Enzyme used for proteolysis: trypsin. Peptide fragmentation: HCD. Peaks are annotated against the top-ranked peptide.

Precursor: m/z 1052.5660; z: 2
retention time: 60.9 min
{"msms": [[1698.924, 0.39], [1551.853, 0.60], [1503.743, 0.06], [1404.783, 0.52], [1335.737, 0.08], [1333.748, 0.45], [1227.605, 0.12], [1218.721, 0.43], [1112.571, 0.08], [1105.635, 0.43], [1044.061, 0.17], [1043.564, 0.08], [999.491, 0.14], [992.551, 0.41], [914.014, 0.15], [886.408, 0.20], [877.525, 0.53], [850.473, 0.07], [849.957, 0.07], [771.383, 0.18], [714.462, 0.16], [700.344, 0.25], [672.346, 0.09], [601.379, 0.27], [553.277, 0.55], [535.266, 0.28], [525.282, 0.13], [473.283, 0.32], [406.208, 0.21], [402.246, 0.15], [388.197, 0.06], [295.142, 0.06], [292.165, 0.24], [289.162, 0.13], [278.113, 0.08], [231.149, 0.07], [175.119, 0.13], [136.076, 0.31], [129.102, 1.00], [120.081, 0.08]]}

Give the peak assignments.
y1 = 175.119; y2 = 289.162; y3 = 402.246; y4 = 473.283; y5 = 601.379; y6 = 714.462; y7 = 877.525; y8 = 992.551; y9 = 1105.635; y10 = 1218.721; y11 = 1333.748; y12 = 1404.783; y13 = 1551.853; y14 = 1698.924; y14(2+) = 849.957; y15(2+) = 914.014; b3 = 278.113; b4 = 406.208; b5 = 553.277; b6 = 700.344; b7 = 771.383; b8 = 886.408; b9 = 999.491; b10 = 1112.571; b11 = 1227.605; b13 = 1503.743; b4-H2O = 388.197; b5-H2O = 535.266; a5 = 525.282; a6 = 672.346; parent-H2O(2+) = 1043.564; parent-NH3(2+) = 1044.061; internal-YK = 292.165; internal-FF = 295.142; imm F = 120.081; imm Y = 136.076

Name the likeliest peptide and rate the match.
GGYKFFADLLDYIKALNR
Assignment confidence: high, 99%

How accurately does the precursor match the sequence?
Expected m/z 1052.5649; deviation +1.0 ppm.

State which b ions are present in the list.
b3, b4, b5, b6, b7, b8, b9, b10, b11 and b13.

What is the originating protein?
Hypoxanthine-guanine phosphoribosyltransferase (HPRT1, P00492), residues 70 to 87.

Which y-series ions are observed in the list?
y1, y2, y3, y4, y5, y6, y7, y8, y9, y10, y11, y12, y13, y14 and y15.